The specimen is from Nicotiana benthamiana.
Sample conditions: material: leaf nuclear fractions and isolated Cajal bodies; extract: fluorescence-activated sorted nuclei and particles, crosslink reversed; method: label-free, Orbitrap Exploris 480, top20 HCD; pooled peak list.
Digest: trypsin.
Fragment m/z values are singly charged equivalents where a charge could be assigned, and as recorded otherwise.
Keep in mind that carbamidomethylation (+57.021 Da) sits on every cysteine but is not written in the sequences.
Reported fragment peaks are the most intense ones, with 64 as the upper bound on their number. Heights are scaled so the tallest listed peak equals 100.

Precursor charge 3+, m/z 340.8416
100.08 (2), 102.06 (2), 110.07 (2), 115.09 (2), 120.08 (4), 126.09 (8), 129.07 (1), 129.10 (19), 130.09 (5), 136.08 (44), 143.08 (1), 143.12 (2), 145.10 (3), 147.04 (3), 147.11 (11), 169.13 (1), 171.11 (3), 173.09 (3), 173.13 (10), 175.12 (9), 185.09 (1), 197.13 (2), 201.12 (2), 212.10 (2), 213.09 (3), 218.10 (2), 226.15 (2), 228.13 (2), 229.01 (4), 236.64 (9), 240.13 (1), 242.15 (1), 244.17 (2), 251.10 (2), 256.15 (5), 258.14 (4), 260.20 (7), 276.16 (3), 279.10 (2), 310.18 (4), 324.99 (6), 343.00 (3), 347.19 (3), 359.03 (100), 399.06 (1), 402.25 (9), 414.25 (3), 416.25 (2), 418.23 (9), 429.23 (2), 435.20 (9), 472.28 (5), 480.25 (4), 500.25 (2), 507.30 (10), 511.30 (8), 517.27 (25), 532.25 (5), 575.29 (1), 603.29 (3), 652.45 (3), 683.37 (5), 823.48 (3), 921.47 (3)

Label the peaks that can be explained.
{"y1": 147.11, "y2": 276.16, "y3": 347.19, "y4": 418.23, "b3": 435.20, "b3++": 218.10, "b4": 532.25, "b5": 603.29, "y1-H2O": 129.10, "y1-NH3": 130.09, "y2-H2O": 258.14, "a5": 575.29, "internal PAA": 240.13, "imm(E)": 102.06, "imm(Y)": 136.08}

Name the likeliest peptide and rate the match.
1) YRDPAAAEK - 0.99

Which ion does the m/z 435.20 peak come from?
Peak m/z 435.20 -> b3: the first 3 residues (YRD), charge 1+.

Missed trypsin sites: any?
1 in total, after R2.